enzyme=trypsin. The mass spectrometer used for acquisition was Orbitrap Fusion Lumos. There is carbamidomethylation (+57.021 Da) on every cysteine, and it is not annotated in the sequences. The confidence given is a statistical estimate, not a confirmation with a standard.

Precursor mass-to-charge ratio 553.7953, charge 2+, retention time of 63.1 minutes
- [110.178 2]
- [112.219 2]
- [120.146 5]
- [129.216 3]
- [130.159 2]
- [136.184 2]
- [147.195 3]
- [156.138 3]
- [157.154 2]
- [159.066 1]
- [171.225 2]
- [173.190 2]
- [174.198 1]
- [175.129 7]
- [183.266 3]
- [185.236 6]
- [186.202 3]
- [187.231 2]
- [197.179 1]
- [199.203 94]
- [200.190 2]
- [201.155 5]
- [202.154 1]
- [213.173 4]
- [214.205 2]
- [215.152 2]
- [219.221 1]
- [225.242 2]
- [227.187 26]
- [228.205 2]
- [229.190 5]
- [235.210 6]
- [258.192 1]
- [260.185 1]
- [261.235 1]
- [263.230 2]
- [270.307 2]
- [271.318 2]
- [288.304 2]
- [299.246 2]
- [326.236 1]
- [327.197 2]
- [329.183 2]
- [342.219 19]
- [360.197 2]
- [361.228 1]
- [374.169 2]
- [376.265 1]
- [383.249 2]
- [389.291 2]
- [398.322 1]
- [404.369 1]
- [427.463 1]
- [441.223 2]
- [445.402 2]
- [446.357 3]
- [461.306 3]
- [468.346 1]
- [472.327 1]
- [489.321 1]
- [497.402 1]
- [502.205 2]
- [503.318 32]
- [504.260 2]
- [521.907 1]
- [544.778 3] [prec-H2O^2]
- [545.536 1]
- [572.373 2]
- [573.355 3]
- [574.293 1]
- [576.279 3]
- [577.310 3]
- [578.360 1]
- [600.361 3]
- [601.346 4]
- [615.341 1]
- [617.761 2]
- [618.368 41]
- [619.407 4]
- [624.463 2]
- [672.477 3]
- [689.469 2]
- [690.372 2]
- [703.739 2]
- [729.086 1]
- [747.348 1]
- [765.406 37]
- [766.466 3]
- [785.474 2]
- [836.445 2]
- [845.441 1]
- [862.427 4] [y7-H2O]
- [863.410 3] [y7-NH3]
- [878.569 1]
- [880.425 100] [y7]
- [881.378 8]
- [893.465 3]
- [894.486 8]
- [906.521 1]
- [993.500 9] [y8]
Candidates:
1. LLFSQDDIR, 55%
2. another sequence or form, 45%
Observed mass: 1105.576 Da